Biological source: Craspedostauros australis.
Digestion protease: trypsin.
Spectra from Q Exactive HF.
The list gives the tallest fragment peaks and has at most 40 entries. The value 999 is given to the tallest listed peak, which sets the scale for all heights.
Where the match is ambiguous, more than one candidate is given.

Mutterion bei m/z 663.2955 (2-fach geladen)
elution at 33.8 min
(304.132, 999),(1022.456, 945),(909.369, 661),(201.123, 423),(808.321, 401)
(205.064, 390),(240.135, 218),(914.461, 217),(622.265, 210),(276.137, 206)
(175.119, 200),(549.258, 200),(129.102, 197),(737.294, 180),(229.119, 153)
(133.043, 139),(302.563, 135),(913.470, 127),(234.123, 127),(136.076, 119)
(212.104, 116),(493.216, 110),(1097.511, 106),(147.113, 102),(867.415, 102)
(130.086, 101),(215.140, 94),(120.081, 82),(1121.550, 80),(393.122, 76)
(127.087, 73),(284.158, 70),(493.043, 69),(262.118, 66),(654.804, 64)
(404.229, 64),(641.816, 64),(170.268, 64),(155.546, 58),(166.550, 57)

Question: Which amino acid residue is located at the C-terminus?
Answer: R, that is, arginine.

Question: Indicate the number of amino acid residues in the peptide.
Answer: 12 residues long.

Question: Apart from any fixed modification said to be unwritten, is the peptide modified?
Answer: Yes (oxidation on M1 and carbamidomethylation on C9).

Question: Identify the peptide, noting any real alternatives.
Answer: M(ox)GVLTADEC(cam)SAR
P(correct): 0.99

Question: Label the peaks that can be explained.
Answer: 175.119 is y1 +R, 493.216 is y4 +C(cam)SA, 622.265 is y5 +E, 737.294 is y6 +D, 808.321 is y7 +A, 909.369 is y8 +T, 1022.456 is y9 +L, 205.064 is b2 +M(ox)G, 304.132 is b3 +V, 240.135 is b3-CH4SO, 276.137 is a3, 215.140 is int LT, 133.043 is imm. C(cam)

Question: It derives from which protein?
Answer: GS catalytic domain-containing protein (CAUS1442_LOCUS2301, A0A7R9WNK5), residues 196 to 207.